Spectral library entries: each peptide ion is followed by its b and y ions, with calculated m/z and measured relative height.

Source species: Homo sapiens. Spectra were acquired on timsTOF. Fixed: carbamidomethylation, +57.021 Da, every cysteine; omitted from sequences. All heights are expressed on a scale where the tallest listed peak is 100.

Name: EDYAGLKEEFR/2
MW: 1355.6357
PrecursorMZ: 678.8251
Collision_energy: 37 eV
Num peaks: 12
245.077 90 b2+
322.187 76 y2+
408.140 31 b3+
451.230 37 y3+
536.199 28 b5+
580.273 44 y4+
708.367 65 y5+
821.452 38 y6+
878.473 100 y7+
949.510 32 y8+
1035.463 36 b9+
1227.600 51 y10+

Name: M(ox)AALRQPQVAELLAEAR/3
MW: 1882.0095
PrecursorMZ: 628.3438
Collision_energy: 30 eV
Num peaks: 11
344.184 45 b6++
401.227 64 y7++
446.236 46 y4+
559.302 22 b5+
559.320 47 y5+
606.314 83 b11++
662.865 58 y12++
672.404 57 y6+
719.398 47 b13++
754.916 100 b14++
784.413 50 b7+

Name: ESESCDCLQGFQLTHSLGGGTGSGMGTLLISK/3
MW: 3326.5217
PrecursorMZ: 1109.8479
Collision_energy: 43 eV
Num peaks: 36
346.124 44 b3+
433.157 50 b4+
460.313 35 y4+
611.329 71 y13++
668.350 72 y15++
674.445 45 y6+
708.214 40 b6+
724.893 66 y16++
731.466 47 y7+
836.938 73 y18++
862.507 17 y8+
868.245 26 b7+
887.462 45 y19++
919.528 46 y9+
944.004 59 y20++
981.329 72 b8+
996.925 39 b17++
1006.560 49 y10+
1008.033 53 y21++
1025.436 100 b18++
1053.946 82 b19++
1063.582 25 y11+
1081.567 44 y22++
1082.457 87 b20++
1109.387 35 b9+
1110.078 89 y23++
1132.981 40 b21++
1166.409 52 b10+
1174.107 84 y24++
1230.649 87 y25++
1278.672 18 y14+
1299.039 47 b25++
1310.665 30 y26++
1368.178 46 y27++
1441.536 29 b12+
1491.710 37 y29++

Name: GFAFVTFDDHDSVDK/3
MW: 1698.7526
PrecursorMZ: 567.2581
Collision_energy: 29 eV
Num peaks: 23
205.097 18 b2+
262.140 12 y2+
276.134 43 b3+
361.208 8 y3+
408.180 11 y7++
423.203 10 b4+
448.240 25 y4+
465.694 31 y8++
522.271 10 b5+
539.228 32 y9++
563.267 21 y5+
589.752 100 y10++
623.319 9 b6+
639.286 67 y11++
700.326 46 y6+
712.820 55 y12++
748.339 47 y13++
815.353 37 y7+
930.380 43 y8+
1077.448 50 y9+
1137.500 6 b10+
1178.496 45 y10+
1277.564 17 y11+

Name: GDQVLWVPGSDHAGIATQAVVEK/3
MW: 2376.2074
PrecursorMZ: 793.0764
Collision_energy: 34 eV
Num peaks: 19
301.114 25 b3+
375.224 36 y3+
400.183 37 b4+
474.292 22 y4+
513.267 43 b5+
545.329 30 y5+
699.346 35 b6+
741.881 39 y15++
790.407 58 y16++
798.414 37 b7+
839.942 33 y17++
845.473 35 y8+
932.981 69 y18++
989.523 48 y19++
1039.057 37 y20++
1039.521 100 b10+
1086.615 42 y11+
1223.674 32 y12+
1579.807 12 y16+

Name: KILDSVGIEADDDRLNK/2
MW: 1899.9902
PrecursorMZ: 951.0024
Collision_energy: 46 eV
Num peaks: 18
355.270 62 b3+
470.297 34 b4+
530.341 100 y4+
557.329 60 b5+
645.368 57 y5+
656.398 67 b6+
713.419 34 b7+
760.395 59 y6+
826.503 39 b8+
875.422 35 y7+
946.459 29 y8+
955.546 54 b9+
1075.501 30 y9+
1141.610 29 b11+
1188.585 26 y10+
1245.607 41 y11+
1256.637 23 b12+
1344.675 29 y12+

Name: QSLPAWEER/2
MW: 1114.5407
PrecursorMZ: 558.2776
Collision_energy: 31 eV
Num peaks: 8
304.162 63 y2+
329.182 54 b3+
433.204 44 y3+
619.283 70 y4+
683.351 65 b6+
690.321 44 y5+
787.373 100 y6+
987.489 6 y8+

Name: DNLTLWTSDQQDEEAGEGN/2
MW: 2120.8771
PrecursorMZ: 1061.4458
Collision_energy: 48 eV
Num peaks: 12
230.077 44 b2+
444.209 53 b4+
447.183 50 y5+
557.293 68 b5+
576.226 69 y6+
743.372 59 b6+
820.296 33 y8+
844.420 45 b7+
948.354 40 y9+
1174.537 56 b10+
1191.440 91 y11+
1278.472 100 y12+

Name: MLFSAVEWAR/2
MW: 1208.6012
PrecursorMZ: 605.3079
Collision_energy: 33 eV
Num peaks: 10
245.132 43 b2+
392.200 7 b3+
432.235 47 y3+
561.278 100 y4+
660.346 50 y5+
731.383 81 y6+
778.380 16 b7+
818.416 94 y7+
965.484 39 y8+
1078.568 30 y9+

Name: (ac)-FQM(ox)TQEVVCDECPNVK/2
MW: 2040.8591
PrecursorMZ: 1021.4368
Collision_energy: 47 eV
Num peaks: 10
457.277 100 y4+
617.308 11 y5+
746.350 85 y6+
861.377 16 y7+
1021.408 62 y8+
1021.466 73 b8+
1120.476 11 y9+
1219.545 70 y10+
1348.587 12 y11+
1425.566 75 b11+

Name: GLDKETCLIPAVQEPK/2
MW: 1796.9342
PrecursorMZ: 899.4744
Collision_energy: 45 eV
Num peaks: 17
373.208 37 y3+
414.235 6 b4+
501.267 51 y4+
543.277 94 b5+
600.335 54 y5+
644.325 50 b6+
768.425 100 y7+
804.356 54 b7+
881.509 77 y8+
917.440 47 b8+
994.593 62 y9+
1030.524 45 b9+
1154.624 76 y10+
1198.614 64 b11+
1255.672 28 y11+
1297.682 22 b12+
1384.714 58 y12+

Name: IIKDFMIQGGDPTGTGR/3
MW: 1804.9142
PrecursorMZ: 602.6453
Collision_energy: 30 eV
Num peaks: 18
294.659 67 y6++
390.210 32 y4+
470.297 49 b4+
491.257 95 y5+
523.789 69 b9++
588.310 91 y6+
617.366 49 b5+
668.819 46 y13++
703.337 80 y7+
737.374 29 b14++
748.406 50 b6+
760.358 26 y8+
790.380 100 y15++
817.380 73 y9+
861.490 32 b7+
945.438 16 y10+
989.549 16 b8+
1058.522 8 y11+